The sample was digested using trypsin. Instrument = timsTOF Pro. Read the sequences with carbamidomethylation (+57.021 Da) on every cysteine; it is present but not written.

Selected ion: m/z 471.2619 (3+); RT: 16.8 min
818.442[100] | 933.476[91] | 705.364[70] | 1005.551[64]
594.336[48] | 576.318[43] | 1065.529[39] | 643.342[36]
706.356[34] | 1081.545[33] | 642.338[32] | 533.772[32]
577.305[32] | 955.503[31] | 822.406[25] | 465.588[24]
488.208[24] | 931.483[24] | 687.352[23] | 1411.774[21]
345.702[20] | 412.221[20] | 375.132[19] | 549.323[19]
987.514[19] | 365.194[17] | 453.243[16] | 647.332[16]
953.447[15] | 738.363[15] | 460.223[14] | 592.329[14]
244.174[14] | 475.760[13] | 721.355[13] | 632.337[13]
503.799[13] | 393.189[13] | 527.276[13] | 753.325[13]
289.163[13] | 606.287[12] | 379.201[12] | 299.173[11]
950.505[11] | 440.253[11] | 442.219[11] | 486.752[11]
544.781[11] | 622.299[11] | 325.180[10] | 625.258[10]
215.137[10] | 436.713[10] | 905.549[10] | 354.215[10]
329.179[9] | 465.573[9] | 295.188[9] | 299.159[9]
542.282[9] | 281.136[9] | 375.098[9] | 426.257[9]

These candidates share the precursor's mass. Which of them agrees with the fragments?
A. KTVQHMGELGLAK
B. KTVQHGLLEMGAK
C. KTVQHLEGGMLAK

(C)
Matched b and y ions per candidate: 6 for A, 5 for B and 11 for C.

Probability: 99%
What each peak is:
ion	m/z
b5-NH3 2+	289.163
b6-NH3 2+	345.702
b6 2+	354.215
int. VQH	365.194
int. EGGM	375.132
b4-NH3	440.253
precursor-NH3 3+	465.588
b9 2+	475.760
y10-NH3 2+	533.772
y10 2+	542.282
y6	576.318
b5-NH3	577.305
b5	594.336
y12 2+	642.338
y7-H2O	687.352
y7	705.364
y8	818.442
b9-NH3	933.476
b9	950.505
y9	955.503
b10	1081.545
precursor	1411.774